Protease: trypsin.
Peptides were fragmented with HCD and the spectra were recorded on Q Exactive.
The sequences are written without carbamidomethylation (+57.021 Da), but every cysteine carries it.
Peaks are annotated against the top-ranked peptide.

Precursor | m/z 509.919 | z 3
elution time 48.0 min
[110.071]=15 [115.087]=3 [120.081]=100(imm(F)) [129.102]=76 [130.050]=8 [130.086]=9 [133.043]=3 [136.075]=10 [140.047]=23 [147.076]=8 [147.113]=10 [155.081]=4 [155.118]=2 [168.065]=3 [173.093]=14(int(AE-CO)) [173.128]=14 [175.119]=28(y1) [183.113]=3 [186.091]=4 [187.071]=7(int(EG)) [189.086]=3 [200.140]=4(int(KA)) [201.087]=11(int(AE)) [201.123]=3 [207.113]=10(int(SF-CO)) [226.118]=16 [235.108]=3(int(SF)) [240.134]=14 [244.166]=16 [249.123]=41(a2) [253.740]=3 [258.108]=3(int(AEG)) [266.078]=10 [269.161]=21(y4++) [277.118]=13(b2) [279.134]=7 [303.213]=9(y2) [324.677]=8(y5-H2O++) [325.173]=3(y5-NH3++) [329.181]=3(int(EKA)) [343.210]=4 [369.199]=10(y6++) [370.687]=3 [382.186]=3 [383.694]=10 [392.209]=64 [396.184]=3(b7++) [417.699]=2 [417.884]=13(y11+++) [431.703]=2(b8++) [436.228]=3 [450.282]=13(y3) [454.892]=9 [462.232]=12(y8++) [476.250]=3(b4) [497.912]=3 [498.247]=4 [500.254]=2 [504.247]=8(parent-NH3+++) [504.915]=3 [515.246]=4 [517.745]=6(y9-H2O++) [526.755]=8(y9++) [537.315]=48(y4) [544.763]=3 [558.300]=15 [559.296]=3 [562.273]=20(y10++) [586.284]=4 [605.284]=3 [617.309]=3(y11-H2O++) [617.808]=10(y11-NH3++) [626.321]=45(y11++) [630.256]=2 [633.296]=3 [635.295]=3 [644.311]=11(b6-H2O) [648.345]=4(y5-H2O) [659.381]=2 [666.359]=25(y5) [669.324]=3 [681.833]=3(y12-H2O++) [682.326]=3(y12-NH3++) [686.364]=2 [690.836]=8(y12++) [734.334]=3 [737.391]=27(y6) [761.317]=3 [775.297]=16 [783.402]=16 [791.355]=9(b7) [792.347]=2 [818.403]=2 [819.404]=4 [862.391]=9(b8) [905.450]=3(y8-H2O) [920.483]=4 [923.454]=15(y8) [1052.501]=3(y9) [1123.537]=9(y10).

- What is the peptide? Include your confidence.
  FEKAEGEAESFKR
Certainty: 99%